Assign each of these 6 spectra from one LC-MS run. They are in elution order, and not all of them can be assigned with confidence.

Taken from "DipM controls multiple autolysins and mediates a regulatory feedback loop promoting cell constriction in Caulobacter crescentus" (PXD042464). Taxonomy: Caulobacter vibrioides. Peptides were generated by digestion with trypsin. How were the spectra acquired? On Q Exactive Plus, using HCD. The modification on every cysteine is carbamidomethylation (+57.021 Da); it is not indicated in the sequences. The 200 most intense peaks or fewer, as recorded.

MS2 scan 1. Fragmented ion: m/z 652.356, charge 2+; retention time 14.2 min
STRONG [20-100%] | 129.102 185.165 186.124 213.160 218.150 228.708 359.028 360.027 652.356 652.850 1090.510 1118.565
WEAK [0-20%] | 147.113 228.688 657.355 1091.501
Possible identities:
* GKGKFEGLGPDAK, probability 0.90
Modifications: none
Molecular formula: C58H94N16O18
Intensity explained: 48%
Backbone bonds with an ion: 4 of 12
Protein's organism: Caulobacter vibrioides
Order not shown by the fragments: G1-K2, G3-E6, G7-D11
Peak labels:
147.113  y1
218.150  y2
657.355  y7
1118.565  y11
186.124  b2
129.102  y1-H2O
652.356  parent^2

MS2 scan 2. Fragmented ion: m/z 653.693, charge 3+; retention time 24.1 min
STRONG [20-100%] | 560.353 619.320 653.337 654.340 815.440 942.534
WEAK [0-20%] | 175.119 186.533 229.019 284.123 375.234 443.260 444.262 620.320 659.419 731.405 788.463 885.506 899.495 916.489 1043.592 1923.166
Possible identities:
* RLYGEPVTTGPEVVSAKR, probability 0.99
Modifications: none
Molecular formula: C86H143N25O27
Intensity explained: 69%
Backbone bonds with an ion: 9 of 17
Protein's organism: Caulobacter vibrioides
Order not shown by the fragments: R1-E5, P6-V7, V14-K17
Peak labels:
175.119  y1
560.353  y5
659.419  y6
788.463  y7
885.506  y8
443.260  y8^2
942.534  y9
1043.592  y10
619.320  b5
815.440  b7
916.489  b8
444.262  y4-NH3
284.123  int GEP
620.320  b5 iso1

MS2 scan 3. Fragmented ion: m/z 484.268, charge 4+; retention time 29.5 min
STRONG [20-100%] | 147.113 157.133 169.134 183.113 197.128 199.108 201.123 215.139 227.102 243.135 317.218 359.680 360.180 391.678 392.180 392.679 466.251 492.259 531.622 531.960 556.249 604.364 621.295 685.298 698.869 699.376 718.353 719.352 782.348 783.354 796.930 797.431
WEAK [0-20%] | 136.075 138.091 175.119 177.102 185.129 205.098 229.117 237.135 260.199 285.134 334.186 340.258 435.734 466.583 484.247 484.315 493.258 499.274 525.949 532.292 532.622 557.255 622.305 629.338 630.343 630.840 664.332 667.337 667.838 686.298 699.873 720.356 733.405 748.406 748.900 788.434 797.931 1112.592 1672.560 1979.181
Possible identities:
* IEVPVHFKNHETSVGLK, probability 0.99
Modifications: none
Molecular formula: C88H140N24O25
Intensity explained: 33%
Backbone bonds with an ion: 11 of 16
Protein's organism: Caulobacter vibrioides
Order not shown by the fragments: I1-E2, H6-F7, K8-N9, T12-V14
Peak labels:
147.113  y1
260.199  y2
317.218  y3
604.364  y6
733.405  y7
435.734  y8^2
1112.592  y10
698.869  y12^2
466.251  y12^3
748.406  y13^2
499.274  y13^3
796.930  y14^2
531.622  y14^3
243.135  b2
215.139  a2
334.186  int PVH
466.583  y12^3 iso1
531.960  y14^3 iso1
532.292  y14^3 iso2
532.622  y14^3 iso3
699.376  y12^2 iso1
699.873  y12^2 iso2
797.431  y14^2 iso1
797.931  y14^2 iso2

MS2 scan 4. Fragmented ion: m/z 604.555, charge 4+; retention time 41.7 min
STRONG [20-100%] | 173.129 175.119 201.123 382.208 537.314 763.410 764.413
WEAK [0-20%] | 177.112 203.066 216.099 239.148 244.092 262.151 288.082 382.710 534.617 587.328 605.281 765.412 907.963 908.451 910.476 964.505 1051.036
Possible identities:
* LSDGDLTYRLDQQFPEAYKR, probability 0.90
Modifications: none
Molecular formula: C107H163N29O35
Intensity explained: 83%
Backbone bonds with an ion: 7 of 19
Protein's organism: Caulobacter vibrioides
Order not shown by the fragments: L1-S2, D3-D5, T7-Q13, P15-E16, A17-K19
Peak labels:
175.119  y1
537.314  y4
763.410  y6
382.208  y6^2
910.476  y7
907.963  y14^2
964.505  y15^2
201.123  b2
173.129  a2
203.066  int SD
216.099  int DQ-CO
244.092  int DQ
288.082  int DGD
382.710  y6^2 iso1
764.413  y6 iso1
765.412  y6 iso2

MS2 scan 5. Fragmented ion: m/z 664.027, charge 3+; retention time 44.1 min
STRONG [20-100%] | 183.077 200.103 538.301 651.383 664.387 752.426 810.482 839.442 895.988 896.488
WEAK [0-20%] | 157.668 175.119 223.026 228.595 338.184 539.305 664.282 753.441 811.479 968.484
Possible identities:
* AQIIRDLPDTDTITVYR, probability 0.99
Modifications: none
Molecular formula: C87H144N24O29
Intensity explained: 69%
Backbone bonds with an ion: 8 of 16
Protein's organism: Caulobacter vibrioides
Order not shown by the fragments: A1-Q2, I4-L7, P8-D11, T14-V15
Peak labels:
175.119  y1
338.184  y2
538.301  y4
651.383  y5
752.426  y6
839.442  y14^2
895.988  y15^2
200.103  b2
810.482  b7
183.077  b2-NH3
539.305  y4 iso1
811.479  b7 iso1
896.488  y15^2 iso1

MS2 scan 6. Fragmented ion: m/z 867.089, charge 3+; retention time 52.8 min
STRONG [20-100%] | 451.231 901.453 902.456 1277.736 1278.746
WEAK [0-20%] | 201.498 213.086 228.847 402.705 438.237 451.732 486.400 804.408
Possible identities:
* LTDALQSEADESPDLLPPQGAEFR, probability 0.60
Peak labels:
451.231  y3
804.408  y7
402.705  y7^2
901.453  y8
213.086  int PD
902.456  y8 iso1